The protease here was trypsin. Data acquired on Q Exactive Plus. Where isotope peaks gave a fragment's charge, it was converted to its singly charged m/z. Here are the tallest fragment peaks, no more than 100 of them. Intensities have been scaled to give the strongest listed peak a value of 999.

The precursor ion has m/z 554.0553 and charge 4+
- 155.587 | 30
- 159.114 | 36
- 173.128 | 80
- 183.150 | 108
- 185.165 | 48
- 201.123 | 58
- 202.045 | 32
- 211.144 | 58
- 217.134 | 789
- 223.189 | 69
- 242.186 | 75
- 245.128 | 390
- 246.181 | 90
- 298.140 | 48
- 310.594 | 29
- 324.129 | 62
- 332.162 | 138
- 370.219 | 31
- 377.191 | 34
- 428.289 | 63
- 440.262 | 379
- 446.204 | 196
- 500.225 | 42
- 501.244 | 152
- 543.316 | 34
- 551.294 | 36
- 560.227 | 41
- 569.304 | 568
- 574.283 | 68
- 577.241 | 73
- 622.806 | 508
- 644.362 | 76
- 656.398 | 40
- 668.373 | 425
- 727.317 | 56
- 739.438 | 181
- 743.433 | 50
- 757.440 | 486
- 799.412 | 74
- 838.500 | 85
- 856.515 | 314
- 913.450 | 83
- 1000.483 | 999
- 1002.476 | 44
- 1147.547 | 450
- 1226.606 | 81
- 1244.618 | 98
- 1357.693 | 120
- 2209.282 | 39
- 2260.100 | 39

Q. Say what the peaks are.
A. 246.181 is y(2)+ +VK, 440.262 is y(4)+ +GH, 569.304 is y(5)+ +E, 668.373 is y(6)+ +V, 799.412 is y(7)+ +M, 913.450 is y(8)+ +N, 1000.483 is y(9)+ +S, 1147.547 is y(10)+ +F, 574.283 is y(10)++, 1244.618 is y(11)+ +P, 622.806 is y(11)++, 1357.693 is y(12)+ +L, 242.186 is b(2)+ +IK, 428.289 is b(4)+ +SV, 656.398 is b(6)+ +ID, 757.440 is b(7)+ +T, 856.515 is b(8)+ +V, 551.294 is y(5)-H2O+, 1226.606 is y(11)-H2O+, 739.438 is b(7)-H2O+, 370.219 is b(7)-H2O++, 838.500 is b(8)-H2O+, 173.128 is internal-TV-CO, 183.150 is internal-LP-CO, 201.123 is internal-TV, 211.144 is internal-LP, 217.134 is internal-PF-CO, 245.128 is internal-PF, 324.129 is internal-EGH, 332.162 is internal-PFS, 446.204 is internal-PFSN, 577.241 is internal-PFSNM

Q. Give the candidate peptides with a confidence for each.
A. IKSVIDTVLPFSNMVEGHVK
Est. probability: 0.99

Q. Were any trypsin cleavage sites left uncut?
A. It contains 1, located after K2.

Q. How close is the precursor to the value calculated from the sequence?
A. The expected m/z is 554.0554, making the error -0.2 ppm.

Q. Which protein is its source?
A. Putative NAD-dependent alcohol dehydrogenase (NVIE_018980, A0A060HSL0), residues 330 to 349.